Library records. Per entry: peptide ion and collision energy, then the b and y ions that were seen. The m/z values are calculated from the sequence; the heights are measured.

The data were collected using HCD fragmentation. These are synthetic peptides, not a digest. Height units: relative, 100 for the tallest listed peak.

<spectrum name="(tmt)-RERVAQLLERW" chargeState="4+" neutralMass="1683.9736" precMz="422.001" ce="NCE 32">
<peaks>
<Peak mz="193.639" h="2" ion="b1²⁺"/>
<Peak mz="205.097" h="15" ion="y1"/>
<Peak mz="224.477" h="6" ion="b3³⁺"/>
<Peak mz="281.178" h="6" ion="b5³⁺"/>
<Peak mz="302.166" h="2" ion="y4²⁺"/>
<Peak mz="323.865" h="57" ion="b6³⁺"/>
<Peak mz="336.211" h="6" ion="b3²⁺"/>
<Peak mz="361.198" h="21" ion="y2"/>
<Peak mz="361.559" h="17" ion="b7³⁺"/>
<Peak mz="385.745" h="2" ion="b4²⁺"/>
<Peak mz="399.254" h="11" ion="b8³⁺"/>
<Peak mz="421.264" h="40" ion="b5²⁺"/>
<Peak mz="442.268" h="11" ion="b9³⁺"/>
<Peak mz="485.293" h="98" ion="b6²⁺"/>
<Peak mz="490.241" h="100" ion="y3"/>
<Peak mz="541.835" h="40" ion="b7²⁺"/>
<Peak mz="598.377" h="9" ion="b8²⁺"/>
<Peak mz="603.325" h="94" ion="y4"/>
<Peak mz="662.899" h="6" ion="b9²⁺"/>
<Peak mz="671.415" h="4" ion="b3"/>
<Peak mz="716.409" h="26" ion="y5"/>
<Peak mz="844.468" h="4" ion="y6"/>
<Peak mz="915.505" h="4" ion="y7"/>
</peaks>
</spectrum>

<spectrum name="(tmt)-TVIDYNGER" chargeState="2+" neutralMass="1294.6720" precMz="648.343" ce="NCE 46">
<peaks>
<Peak mz="175.119" h="98" ion="y1"/>
<Peak mz="304.162" h="5" ion="y2"/>
<Peak mz="331.218" h="78" ion="b1"/>
<Peak mz="361.183" h="13" ion="y3"/>
<Peak mz="430.286" h="71" ion="b2"/>
<Peak mz="475.226" h="9" ion="y4"/>
<Peak mz="543.370" h="24" ion="b3"/>
<Peak mz="638.289" h="93" ion="y5"/>
<Peak mz="658.397" h="100" ion="b4"/>
<Peak mz="753.316" h="10" ion="y6"/>
<Peak mz="821.461" h="10" ion="b5"/>
<Peak mz="866.400" h="6" ion="y7"/>
<Peak mz="935.504" h="3" ion="b6"/>
<Peak mz="965.469" h="6" ion="y8"/>
<Peak mz="992.525" h="2" ion="b7"/>
</peaks>
</spectrum>

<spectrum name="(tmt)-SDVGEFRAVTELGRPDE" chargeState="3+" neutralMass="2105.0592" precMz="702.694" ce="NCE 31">
<peaks>
<Peak mz="148.060" h="1" ion="y1"/>
<Peak mz="263.087" h="1" ion="y2"/>
<Peak mz="317.202" h="2" ion="b1"/>
<Peak mz="360.140" h="15" ion="y3"/>
<Peak mz="432.229" h="26" ion="b2"/>
<Peak mz="510.769" h="10" ion="b7²⁺"/>
<Peak mz="531.298" h="3" ion="b3"/>
<Peak mz="546.288" h="2" ion="b8²⁺"/>
<Peak mz="573.263" h="4" ion="y5"/>
<Peak mz="588.319" h="3" ion="b4"/>
<Peak mz="595.822" h="3" ion="b9²⁺"/>
<Peak mz="621.826" h="6" ion="y11²⁺"/>
<Peak mz="646.346" h="3" ion="b10²⁺"/>
<Peak mz="686.347" h="12" ion="y6"/>
<Peak mz="695.360" h="100" ion="y12²⁺"/>
<Peak mz="710.867" h="18" ion="b11²⁺"/>
<Peak mz="717.362" h="49" ion="b5"/>
<Peak mz="767.409" h="4" ion="b12²⁺"/>
<Peak mz="788.392" h="2" ion="y14²⁺"/>
<Peak mz="795.920" h="3" ion="b13²⁺"/>
<Peak mz="815.389" h="2" ion="y7"/>
<Peak mz="837.926" h="21" ion="y15²⁺"/>
<Peak mz="864.430" h="1" ion="b6"/>
<Peak mz="895.439" h="1" ion="y16²⁺"/>
<Peak mz="916.437" h="5" ion="y8"/>
<Peak mz="1015.505" h="2" ion="y9"/>
<Peak mz="1086.543" h="3" ion="y10"/>
</peaks>
</spectrum>

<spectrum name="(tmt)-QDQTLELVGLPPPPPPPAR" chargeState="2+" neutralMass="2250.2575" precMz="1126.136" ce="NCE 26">
<peaks>
<Peak mz="175.119" h="3" ion="y1"/>
<Peak mz="343.209" h="1" ion="y3"/>
<Peak mz="358.229" h="7" ion="b1"/>
<Peak mz="440.262" h="4" ion="y4"/>
<Peak mz="473.256" h="20" ion="b2"/>
<Peak mz="537.314" h="7" ion="y5"/>
<Peak mz="601.314" h="7" ion="b3"/>
<Peak mz="634.367" h="11" ion="y6"/>
<Peak mz="702.362" h="9" ion="b4"/>
<Peak mz="731.420" h="16" ion="y7"/>
<Peak mz="815.446" h="10" ion="b5"/>
<Peak mz="828.473" h="16" ion="y8"/>
<Peak mz="925.525" h="100" ion="y9"/>
<Peak mz="944.489" h="27" ion="b6"/>
<Peak mz="1038.609" h="4" ion="y10"/>
<Peak mz="1057.573" h="22" ion="b7"/>
<Peak mz="1095.631" h="23" ion="y11"/>
<Peak mz="1156.641" h="22" ion="b8"/>
<Peak mz="1194.699" h="10" ion="y12"/>
<Peak mz="1213.663" h="30" ion="b9"/>
<Peak mz="1307.783" h="8" ion="y13"/>
<Peak mz="1326.747" h="45" ion="b10"/>
<Peak mz="1423.799" h="4" ion="b11"/>
<Peak mz="1436.826" h="7" ion="y14"/>
<Peak mz="1549.910" h="3" ion="y15"/>
<Peak mz="1650.958" h="3" ion="y16"/>
<Peak mz="1779.016" h="3" ion="y17"/>
<Peak mz="1894.043" h="1" ion="y18"/>
</peaks>
</spectrum>

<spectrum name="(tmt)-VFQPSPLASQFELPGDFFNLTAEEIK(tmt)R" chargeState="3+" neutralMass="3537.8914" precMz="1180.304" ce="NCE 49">
<peaks>
<Peak mz="175.119" h="11" ion="y1"/>
<Peak mz="329.239" h="64" ion="b1"/>
<Peak mz="476.307" h="63" ion="b2"/>
<Peak mz="532.377" h="4" ion="y2"/>
<Peak mz="604.366" h="100" ion="b3"/>
<Peak mz="645.461" h="5" ion="y3"/>
<Peak mz="701.418" h="5" ion="b4"/>
<Peak mz="774.503" h="5" ion="y4"/>
<Peak mz="788.450" h="41" ion="b5"/>
<Peak mz="885.503" h="1" ion="b6"/>
<Peak mz="903.546" h="1" ion="y5"/>
<Peak mz="974.583" h="3" ion="y6"/>
<Peak mz="998.587" h="7" ion="b7"/>
<Peak mz="1069.624" h="4" ion="b8"/>
<Peak mz="1075.631" h="5" ion="y7"/>
<Peak mz="1156.656" h="2" ion="b9"/>
<Peak mz="1188.715" h="3" ion="y8"/>
<Peak mz="1284.715" h="2" ion="b10"/>
<Peak mz="1302.758" h="2" ion="y9"/>
<Peak mz="1596.895" h="3" ion="y11"/>
</peaks>
</spectrum>

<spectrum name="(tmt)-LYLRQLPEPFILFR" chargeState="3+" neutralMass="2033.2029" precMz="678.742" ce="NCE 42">
<peaks>
<Peak mz="175.119" h="96" ion="y1"/>
<Peak mz="218.139" h="3" ion="y3²⁺"/>
<Peak mz="322.187" h="16" ion="y2"/>
<Peak mz="343.254" h="37" ion="b1"/>
<Peak mz="388.255" h="58" ion="b4²⁺"/>
<Peak mz="435.271" h="18" ion="y3"/>
<Peak mz="452.284" h="22" ion="b5²⁺"/>
<Peak mz="506.318" h="61" ion="b2"/>
<Peak mz="508.826" h="23" ion="b6²⁺"/>
<Peak mz="548.355" h="14" ion="y4"/>
<Peak mz="557.353" h="9" ion="b7²⁺"/>
<Peak mz="619.402" h="33" ion="b3"/>
<Peak mz="621.874" h="97" ion="b8²⁺"/>
<Peak mz="670.400" h="40" ion="b9²⁺"/>
<Peak mz="695.424" h="14" ion="y5"/>
<Peak mz="708.411" h="2" ion="y11²⁺"/>
<Peak mz="743.935" h="74" ion="b10²⁺"/>
<Peak mz="764.954" h="1" ion="y12²⁺"/>
<Peak mz="775.503" h="15" ion="b4"/>
<Peak mz="792.477" h="100" ion="y6"/>
<Peak mz="800.477" h="20" ion="b11²⁺"/>
<Peak mz="846.485" h="10" ion="y13²⁺"/>
<Peak mz="857.019" h="5" ion="b12²⁺"/>
<Peak mz="921.519" h="12" ion="y7"/>
<Peak mz="930.553" h="4" ion="b13²⁺"/>
<Peak mz="1016.645" h="3" ion="b6"/>
<Peak mz="1018.572" h="61" ion="y8"/>
<Peak mz="1131.656" h="11" ion="y9"/>
<Peak mz="1242.741" h="7" ion="b8"/>
<Peak mz="1259.715" h="10" ion="y10"/>
<Peak mz="1486.862" h="3" ion="b10"/>
</peaks>
</spectrum>

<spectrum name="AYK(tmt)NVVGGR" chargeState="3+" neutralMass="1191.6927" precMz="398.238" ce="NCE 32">
<peaks>
<Peak mz="175.119" h="24" ion="y1"/>
<Peak mz="232.140" h="3" ion="y2"/>
<Peak mz="235.108" h="8" ion="b2"/>
<Peak mz="289.162" h="29" ion="y3"/>
<Peak mz="296.686" h="2" ion="b3²⁺"/>
<Peak mz="388.230" h="100" ion="y4"/>
<Peak mz="403.242" h="4" ion="b5²⁺"/>
<Peak mz="479.803" h="29" ion="y7²⁺"/>
<Peak mz="487.299" h="13" ion="y5"/>
<Peak mz="592.366" h="22" ion="b3"/>
<Peak mz="601.342" h="15" ion="y6"/>
<Peak mz="706.409" h="13" ion="b4"/>
<Peak mz="805.477" h="2" ion="b5"/>
</peaks>
</spectrum>

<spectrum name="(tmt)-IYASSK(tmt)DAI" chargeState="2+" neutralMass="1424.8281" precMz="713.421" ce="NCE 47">
<peaks>
<Peak mz="343.254" h="100" ion="b1"/>
<Peak mz="506.318" h="61" ion="b2"/>
<Peak mz="577.355" h="36" ion="b3"/>
<Peak mz="612.355" h="13" ion="b7²⁺"/>
<Peak mz="664.387" h="18" ion="b4"/>
<Peak mz="675.424" h="10" ion="y4"/>
<Peak mz="751.419" h="9" ion="b5"/>
<Peak mz="762.456" h="10" ion="y5"/>
<Peak mz="849.488" h="12" ion="y6"/>
<Peak mz="920.525" h="8" ion="y7"/>
<Peak mz="1083.588" h="8" ion="y8"/>
</peaks>
</spectrum>

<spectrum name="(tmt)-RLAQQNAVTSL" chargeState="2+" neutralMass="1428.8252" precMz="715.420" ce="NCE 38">
<peaks>
<Peak mz="132.102" h="6" ion="y1"/>
<Peak mz="219.134" h="18" ion="y2"/>
<Peak mz="320.182" h="4" ion="y3"/>
<Peak mz="386.271" h="3" ion="b1"/>
<Peak mz="413.758" h="8" ion="b5²⁺"/>
<Peak mz="470.780" h="76" ion="b6²⁺"/>
<Peak mz="499.355" h="2" ion="b2"/>
<Peak mz="506.298" h="100" ion="b7²⁺"/>
<Peak mz="555.833" h="46" ion="b8²⁺"/>
<Peak mz="570.393" h="1" ion="b3"/>
<Peak mz="606.357" h="18" ion="b9²⁺"/>
<Peak mz="649.873" h="14" ion="b10²⁺"/>
<Peak mz="698.451" h="3" ion="b4"/>
<Peak mz="826.510" h="4" ion="b5"/>
<Peak mz="940.553" h="8" ion="b6"/>
<Peak mz="1011.590" h="15" ion="b7"/>
<Peak mz="1110.658" h="7" ion="b8"/>
<Peak mz="1211.706" h="2" ion="b9"/>
</peaks>
</spectrum>

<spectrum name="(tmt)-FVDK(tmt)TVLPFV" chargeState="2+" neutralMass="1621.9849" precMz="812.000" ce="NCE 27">
<peaks>
<Peak mz="265.155" h="2" ion="y2"/>
<Peak mz="362.207" h="23" ion="y3"/>
<Peak mz="377.239" h="2" ion="b1"/>
<Peak mz="475.292" h="7" ion="y4"/>
<Peak mz="476.307" h="3" ion="b2"/>
<Peak mz="525.323" h="3" ion="b5²⁺"/>
<Peak mz="574.360" h="2" ion="y5"/>
<Peak mz="574.858" h="19" ion="b6²⁺"/>
<Peak mz="591.334" h="8" ion="b3"/>
<Peak mz="631.400" h="100" ion="b7²⁺"/>
<Peak mz="679.926" h="6" ion="b8²⁺"/>
<Peak mz="753.460" h="19" ion="b9²⁺"/>
<Peak mz="1032.666" h="5" ion="y7"/>
<Peak mz="1148.708" h="5" ion="b6"/>
<Peak mz="1246.761" h="1" ion="y9"/>
<Peak mz="1261.792" h="14" ion="b7"/>
</peaks>
</spectrum>

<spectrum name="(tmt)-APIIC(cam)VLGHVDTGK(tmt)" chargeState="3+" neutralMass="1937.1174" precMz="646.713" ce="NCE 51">
<peaks>
<Peak mz="301.207" h="79" ion="b1"/>
<Peak mz="376.276" h="13" ion="y1"/>
<Peak mz="398.260" h="27" ion="b2"/>
<Peak mz="433.297" h="18" ion="y2"/>
<Peak mz="511.344" h="100" ion="b3"/>
<Peak mz="534.345" h="30" ion="y3"/>
<Peak mz="624.428" h="55" ion="b4"/>
<Peak mz="649.372" h="25" ion="y4"/>
<Peak mz="748.440" h="10" ion="y5"/>
<Peak mz="784.459" h="35" ion="b5"/>
<Peak mz="883.527" h="9" ion="b6"/>
<Peak mz="885.499" h="2" ion="y6"/>
<Peak mz="942.521" h="2" ion="y7"/>
<Peak mz="996.611" h="3" ion="b7"/>
<Peak mz="1053.633" h="2" ion="b8"/>
</peaks>
</spectrum>